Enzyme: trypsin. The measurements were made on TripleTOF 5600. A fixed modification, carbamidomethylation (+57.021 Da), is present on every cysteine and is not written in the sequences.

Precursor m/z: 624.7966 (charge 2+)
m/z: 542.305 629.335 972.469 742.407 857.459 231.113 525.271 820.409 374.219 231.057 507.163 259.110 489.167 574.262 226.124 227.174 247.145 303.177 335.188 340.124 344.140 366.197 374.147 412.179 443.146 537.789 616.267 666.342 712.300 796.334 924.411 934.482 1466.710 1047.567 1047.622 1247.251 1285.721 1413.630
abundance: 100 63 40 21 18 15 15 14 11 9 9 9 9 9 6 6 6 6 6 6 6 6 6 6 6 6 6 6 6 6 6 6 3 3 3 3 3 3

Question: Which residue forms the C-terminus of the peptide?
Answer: Residue: arginine (R).

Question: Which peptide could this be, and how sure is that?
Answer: EFDDLSPAAQR
Assignment confidence: 0.99

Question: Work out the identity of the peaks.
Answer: 259.110 -> b2-H2O+ | 303.177 -> y2+ | 374.219 -> y3+ | 489.167 -> b4-H2O+ | 507.163 -> b4+ | 525.271 -> y5-NH3+ | 542.305 -> y5+ | 629.335 -> y6+ | 742.407 -> y7+ | 857.459 -> y8+ | 972.469 -> y9+

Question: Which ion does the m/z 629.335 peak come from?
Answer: You are looking at y6+ at m/z 629.335, which corresponds to the last 6 residues (SPAAQR), charge 1+.

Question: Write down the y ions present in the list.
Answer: y2, y3, y5, y6, y7, y8 and y9.

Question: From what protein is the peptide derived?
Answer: Calcium-transporting ATPase (A0A8C7RMV3), residues 657 to 667 (shared; other genes: 21).